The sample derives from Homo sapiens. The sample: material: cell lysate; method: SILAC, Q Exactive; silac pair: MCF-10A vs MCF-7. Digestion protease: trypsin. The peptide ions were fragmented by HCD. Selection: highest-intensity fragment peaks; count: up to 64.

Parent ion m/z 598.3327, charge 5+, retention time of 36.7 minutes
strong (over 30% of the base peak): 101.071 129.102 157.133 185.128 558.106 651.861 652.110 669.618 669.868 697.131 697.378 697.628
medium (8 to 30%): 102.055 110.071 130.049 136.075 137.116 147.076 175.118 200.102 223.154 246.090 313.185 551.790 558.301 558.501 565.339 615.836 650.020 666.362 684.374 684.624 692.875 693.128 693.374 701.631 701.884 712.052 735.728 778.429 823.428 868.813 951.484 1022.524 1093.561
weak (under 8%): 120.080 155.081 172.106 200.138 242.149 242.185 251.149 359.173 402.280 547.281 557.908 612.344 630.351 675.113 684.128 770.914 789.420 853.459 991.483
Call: ALQASALKAWGGKKENLKAAQEEYVKR (99%)
Monoisotopic mass: 2986.6352 Da
Precursor error: -2.7 ppm
Explained intensity: 30%
From protein: Fructose-bisphosphate aldolase A (ALDOA, P04075)
Organism: Homo sapiens
Precursor neutral mass: 2986.627 Da
Fragment matches: {"Imm-Q": 101.071, "Imm-E": 102.055, "Imm-Y": 136.075, "a2": 157.133, "y1": 175.118, "b2": 185.128, "b3": 313.185, "y3": 402.280, "y9^2": 547.281, "y4": 565.339, "y17^3": 650.020, "y18^3": 712.052, "y19^3": 735.728, "y20^3": 778.429, "y13^2": 789.420, "y6": 823.428, "y14^2": 853.459, "y23^3": 868.813, "y7": 951.484, "y8": 1022.524, "y9": 1093.561}